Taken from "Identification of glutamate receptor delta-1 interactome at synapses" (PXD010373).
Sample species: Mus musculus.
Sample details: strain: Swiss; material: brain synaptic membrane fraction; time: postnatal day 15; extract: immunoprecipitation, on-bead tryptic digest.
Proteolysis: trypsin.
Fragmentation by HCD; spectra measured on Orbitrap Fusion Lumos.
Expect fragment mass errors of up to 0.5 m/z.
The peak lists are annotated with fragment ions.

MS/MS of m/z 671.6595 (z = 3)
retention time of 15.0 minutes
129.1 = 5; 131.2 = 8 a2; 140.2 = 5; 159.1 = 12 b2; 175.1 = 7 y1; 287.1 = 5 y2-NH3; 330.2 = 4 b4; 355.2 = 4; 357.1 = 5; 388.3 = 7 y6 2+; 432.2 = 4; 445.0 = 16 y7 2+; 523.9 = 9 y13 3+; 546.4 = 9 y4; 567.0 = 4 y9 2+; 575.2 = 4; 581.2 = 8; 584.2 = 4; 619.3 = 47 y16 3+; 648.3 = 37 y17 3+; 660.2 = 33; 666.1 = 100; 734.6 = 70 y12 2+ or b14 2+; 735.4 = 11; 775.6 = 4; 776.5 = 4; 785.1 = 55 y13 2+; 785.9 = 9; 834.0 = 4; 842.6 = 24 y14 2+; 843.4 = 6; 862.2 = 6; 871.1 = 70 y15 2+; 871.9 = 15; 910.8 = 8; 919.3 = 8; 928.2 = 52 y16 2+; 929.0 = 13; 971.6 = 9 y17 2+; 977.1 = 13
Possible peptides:
* ASNGDTPTHEDLTKNKER (confidence 99%)
Chemical formula: C81H133N27O33
Precursor mass error: +0.4 ppm
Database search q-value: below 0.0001
Residues whose order the peaks leave open: T6-H9, E10-D11, T13-K14, N15-E17